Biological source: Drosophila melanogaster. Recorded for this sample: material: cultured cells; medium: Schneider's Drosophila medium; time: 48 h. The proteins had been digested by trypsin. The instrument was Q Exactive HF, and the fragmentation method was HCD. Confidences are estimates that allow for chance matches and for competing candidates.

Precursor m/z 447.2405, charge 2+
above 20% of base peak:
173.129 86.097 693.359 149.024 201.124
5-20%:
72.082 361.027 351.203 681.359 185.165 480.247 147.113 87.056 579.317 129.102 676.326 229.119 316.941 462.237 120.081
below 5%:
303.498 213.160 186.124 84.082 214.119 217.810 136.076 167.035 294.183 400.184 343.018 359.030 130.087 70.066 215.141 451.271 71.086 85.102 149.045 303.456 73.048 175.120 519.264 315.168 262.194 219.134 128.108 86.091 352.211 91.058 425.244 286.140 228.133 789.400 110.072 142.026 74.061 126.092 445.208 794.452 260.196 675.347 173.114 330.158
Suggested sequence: SLNVEGFK
Conf.: high
Modified residues: none
Elemental formula: C40H64N10O13
Precursor error: +1.1 ppm
Share of listed intensity explained: 67%
Neutral mass: 892.466 Da
Order taken from the database: S1-L2
Annotation: 147.113 is y1, 294.183 is y2, 351.203 is y3, 480.247 is y4, 579.317 is y5, 693.359 is y6, 201.124 is b2, 315.168 is b3, 129.102 is y1-H2O, 130.087 is y1-NH3, 462.237 is y4-H2O, 675.347 is y6-H2O, 676.326 is y6-NH3, 173.129 is a2, 186.124 is internal NV-CO, 214.119 is internal NV, 228.133 is internal LN, 229.119 is internal VE, 286.140 is internal VEG, 400.184 is internal NVEG, 72.082 is imm. V, 84.082 is imm. K-NH3, 86.097 is imm. L/I, 87.056 is imm. N, 120.081 is imm. F